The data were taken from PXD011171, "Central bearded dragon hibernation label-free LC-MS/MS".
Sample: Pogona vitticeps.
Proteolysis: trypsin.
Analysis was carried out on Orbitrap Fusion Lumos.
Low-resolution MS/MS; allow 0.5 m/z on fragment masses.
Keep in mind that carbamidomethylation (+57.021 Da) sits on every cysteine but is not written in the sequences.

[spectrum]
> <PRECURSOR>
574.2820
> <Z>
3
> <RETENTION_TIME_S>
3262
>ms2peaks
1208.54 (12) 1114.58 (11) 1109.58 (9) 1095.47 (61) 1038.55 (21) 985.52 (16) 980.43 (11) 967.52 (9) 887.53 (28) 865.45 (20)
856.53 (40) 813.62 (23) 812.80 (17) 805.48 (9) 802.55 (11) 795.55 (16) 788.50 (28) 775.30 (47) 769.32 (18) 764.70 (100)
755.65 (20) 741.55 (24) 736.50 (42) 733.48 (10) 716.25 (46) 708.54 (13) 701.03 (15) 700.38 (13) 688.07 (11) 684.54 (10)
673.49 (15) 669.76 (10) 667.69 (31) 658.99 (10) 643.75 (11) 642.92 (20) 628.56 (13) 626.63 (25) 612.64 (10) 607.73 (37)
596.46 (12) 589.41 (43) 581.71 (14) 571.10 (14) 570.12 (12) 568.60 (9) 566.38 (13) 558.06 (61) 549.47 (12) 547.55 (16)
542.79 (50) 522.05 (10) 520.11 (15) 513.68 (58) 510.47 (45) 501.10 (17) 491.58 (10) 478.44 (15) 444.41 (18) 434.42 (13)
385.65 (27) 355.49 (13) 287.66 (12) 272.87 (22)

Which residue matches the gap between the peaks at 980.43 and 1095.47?
The observed gap, 115.04, agrees with the residue mass of aspartate (D), 115.03.

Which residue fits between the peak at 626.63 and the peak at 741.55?
Between the peaks lies a gap of 114.92, matching aspartate (D), for which the residue mass is 115.03.

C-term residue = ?
Arginine, i.e. R.

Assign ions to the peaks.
[(513.68, "y4"), (568.60, "parent-H2O+++"), (589.41, "b5"), (626.63, "y5"), (736.50, "b6"), (741.55, "y6"), (795.55, "y13++"), (856.53, "y7"), (865.45, "b7"), (980.43, "b8"), (985.52, "y8"), (1095.47, "b9"), (1208.54, "b10")]

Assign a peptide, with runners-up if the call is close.
MRETAFEDDLQLPR
Reliability: 99%

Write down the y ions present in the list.
y4, y5, y6, y7, y8 and y13.